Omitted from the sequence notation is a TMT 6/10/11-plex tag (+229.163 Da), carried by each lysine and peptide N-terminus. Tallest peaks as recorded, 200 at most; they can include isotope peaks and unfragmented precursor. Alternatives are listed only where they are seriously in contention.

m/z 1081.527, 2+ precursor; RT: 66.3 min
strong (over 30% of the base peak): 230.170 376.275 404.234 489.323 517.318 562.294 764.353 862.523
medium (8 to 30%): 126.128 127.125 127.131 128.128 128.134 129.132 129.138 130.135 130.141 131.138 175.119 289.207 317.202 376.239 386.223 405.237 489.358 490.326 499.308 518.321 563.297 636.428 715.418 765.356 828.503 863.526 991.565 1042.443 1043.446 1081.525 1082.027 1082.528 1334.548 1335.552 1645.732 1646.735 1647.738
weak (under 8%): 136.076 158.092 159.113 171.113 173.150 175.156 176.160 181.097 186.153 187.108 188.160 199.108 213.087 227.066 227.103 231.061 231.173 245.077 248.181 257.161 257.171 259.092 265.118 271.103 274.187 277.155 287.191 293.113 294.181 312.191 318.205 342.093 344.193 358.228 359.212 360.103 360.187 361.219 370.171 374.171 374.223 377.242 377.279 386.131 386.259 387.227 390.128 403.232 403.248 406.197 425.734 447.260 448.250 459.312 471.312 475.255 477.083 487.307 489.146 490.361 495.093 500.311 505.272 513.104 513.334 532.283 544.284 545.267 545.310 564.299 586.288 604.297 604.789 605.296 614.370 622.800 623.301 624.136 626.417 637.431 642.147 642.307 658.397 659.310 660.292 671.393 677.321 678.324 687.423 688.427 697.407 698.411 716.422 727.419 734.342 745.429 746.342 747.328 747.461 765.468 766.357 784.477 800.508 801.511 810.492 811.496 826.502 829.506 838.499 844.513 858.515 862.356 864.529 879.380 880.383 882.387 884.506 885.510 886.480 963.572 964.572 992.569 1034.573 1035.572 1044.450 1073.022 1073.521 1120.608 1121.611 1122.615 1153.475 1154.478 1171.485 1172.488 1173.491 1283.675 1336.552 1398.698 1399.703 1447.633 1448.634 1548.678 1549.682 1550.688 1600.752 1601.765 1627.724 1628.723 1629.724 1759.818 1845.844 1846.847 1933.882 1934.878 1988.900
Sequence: SSLPTLYEYDSDGGSSVR
ID confidence: confident, 99%
Also possible: none
Chemical formula: C90[13C]4H145N22[15N]O35
Theoretical neutral mass: 2161.0378 Da
Matched intensity: 78%
Bond coverage: 17 of 17
Source protein: GH09980p (pot, Q9VYS2)
Species: Drosophila melanogaster
Peak annotations: 562.294: y6, 404.234: b2, 764.353: y8, 517.318: b3, 230.170: cleaved tag, 489.323: a3, 563.297: y6 isotope, 317.202: b1, 1646.735: y15 isotope, 127.131: tag reporter, 376.239: a2, 765.356: y8 isotope, 128.134: tag reporter, 128.128: tag reporter, 175.119: y1, 129.138: tag reporter, 715.418: b5, 127.125: tag reporter, 131.138: tag reporter, 126.128: tag reporter, 129.132: tag reporter, 130.141: tag reporter, 130.135: tag reporter, 1645.732: y15, 828.503: b6, 518.321: b3 isotope, 405.237: b2 isotope, 386.223: b2-H2O, 490.326: a3 isotope, 1042.443: y10, 1647.738: y15 2nd isotope, 1335.552: y12 isotope, 289.207: a1, 1081.525: precursor++, 1334.548: y12, 499.308: b3-H2O, 1043.446: y10 isotope, 991.565: b7, 800.508: a6, 829.506: b6 isotope, 1120.608: b8, 1171.485: y11, 716.422: b5 isotope, 136.076: imm(Y), 1172.488: y11 isotope, 1121.611: b8 isotope, 294.181: int(LPT-H2O), 879.380: y9, 687.423: a5, 181.097: int(PT-H2O), 199.108: int(PT), 158.092: y1-NH3, 544.284: y6-H2O, 992.569: b7 isotope, 1549.682: y14 isotope, 697.407: b5-H2O, 677.321: y7, 1448.634: y13 isotope, 231.173: cleaved tag isotope, 746.342: y8-H2O, 1447.633: y13, 293.113: int(YE), 801.511: a6 isotope, 545.267: y6-NH3, 274.187: y2, 312.191: int(LPT), 604.297: int(PTLYE), 1399.703: b10 isotope, 614.370: b4, 1628.723: y15-H2O isotope, 1073.022: precursor-NH3++, 257.161: y2-NH3, 1398.698: b10, 505.272: y5, 766.357: y8 2nd isotope, 377.242: a2 isotope, 810.492: b6-H2O, 1336.552: y12 2nd isotope, 564.299: y6 2nd isotope, 880.383: y9 isotope, 1548.678: y14, 361.219: y3, 344.193: y3-NH3, 318.205: b1 isotope, 1846.847: y17 isotope, 1627.724: y15-H2O, 475.255: int(PTLY), 1073.521: precursor-NH3++ isotope, 963.572: a7, 187.108: int(SV), 1629.724: y15-H2O 2nd isotope, 265.118: int(YE-CO), 500.311: b3-H2O isotope, 448.250: y4, 387.227: b2-H2O isotope, 159.113: int(SV-CO), 660.292: y7-NH3, 811.496: b6-H2O isotope, 171.113: int(PT-CO), 698.411: b5-H2O isotope, 1153.475: y11-H2O, 1044.450: y10 2nd isotope, 659.310: y7-H2O, 862.356: y9-NH3, 605.296: int(PTLYE) isotope, 678.324: y7 isotope, 964.572: a7 isotope, 688.427: a5 isotope, 1600.752: b12, 1550.688: y14 2nd isotope, 1845.844: y17, 747.328: y8-NH3, 1173.491: y11 2nd isotope, 1154.478: y11-H2O isotope, 1122.615: b8 2nd isotope, 277.155: int(LY), 406.197: int(LYE), 1283.675: b9

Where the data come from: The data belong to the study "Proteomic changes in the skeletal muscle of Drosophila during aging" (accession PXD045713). Organism of origin: Drosophila melanogaster. Experimental condition: run type: fraction series; strain: w1118; material: thorax (skeletal muscle), male; mixed conditions: age 1 week and 8 weeks; fraction: 14. Protease for the digest: trypsin. Instrument used: Orbitrap Fusion. Fragmentation used: HCD.